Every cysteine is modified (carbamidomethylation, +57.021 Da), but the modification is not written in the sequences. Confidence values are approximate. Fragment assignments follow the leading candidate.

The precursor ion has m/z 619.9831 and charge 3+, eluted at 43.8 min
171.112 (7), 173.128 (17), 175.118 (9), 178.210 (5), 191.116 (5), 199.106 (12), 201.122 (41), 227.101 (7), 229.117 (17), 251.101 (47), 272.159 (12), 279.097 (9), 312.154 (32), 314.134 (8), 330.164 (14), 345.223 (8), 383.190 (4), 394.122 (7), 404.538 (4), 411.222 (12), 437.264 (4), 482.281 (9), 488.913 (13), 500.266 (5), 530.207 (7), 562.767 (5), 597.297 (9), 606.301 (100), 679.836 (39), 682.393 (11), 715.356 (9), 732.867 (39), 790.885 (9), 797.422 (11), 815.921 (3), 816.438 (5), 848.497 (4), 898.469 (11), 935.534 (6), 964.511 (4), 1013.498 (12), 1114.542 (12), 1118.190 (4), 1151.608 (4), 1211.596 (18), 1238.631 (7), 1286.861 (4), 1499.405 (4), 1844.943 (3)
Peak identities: y(1) +R 175.118, y(3) +AV 345.223, y(4) +H 482.281, y(6) +TV 682.393, y(7) +D 797.422, y(8) +T 898.469, y(9) +D 1013.498, y(10) +T 1114.542, y(11) +P 1211.596, y(11) 2+ 606.301, y(12) 2+ +F 679.836, y(13) 2+ +A 715.356, b(2) +DL 229.117, b(3) +T 330.164, b(5) +VA 500.266, y(11)-H2O 2+ 597.297, b(3)-H2O 312.154, b(4)-H2O 411.222, a(2) 201.122, VA internal 171.112, PT internal 199.106, TVA internal 272.159, PTD internal 314.134, PTDTD internal 530.207
Likeliest peptide: DLTVAFPTDTDTVHAVR
Posterior probability: 99%
Other contenders: nothing close
Modifications: none
Chemical formula: C81H128N22O28
Cleavages seen: 13 of 16
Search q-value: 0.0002
Protein's organism: Mycolicibacterium smegmatis
Neutral mass: 1856.927 Da

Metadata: The origin of the sample is Mycolicibacterium smegmatis. Sample details: material: cells; genotype: CarD-FLAG; treatment: anhydrotetracycline induction; dose: 1 ng/mL anhydrotetracycline; time: stationary phase (24 h); medium: Middlebrook 7H9 with 0.2% glycerol and 0.05% Tween 80; extract: anti-FLAG immunoprecipitation eluate. Proteins were digested with trypsin. The instrument in this experiment was Orbitrap Fusion Lumos; ions were fragmented by HCD.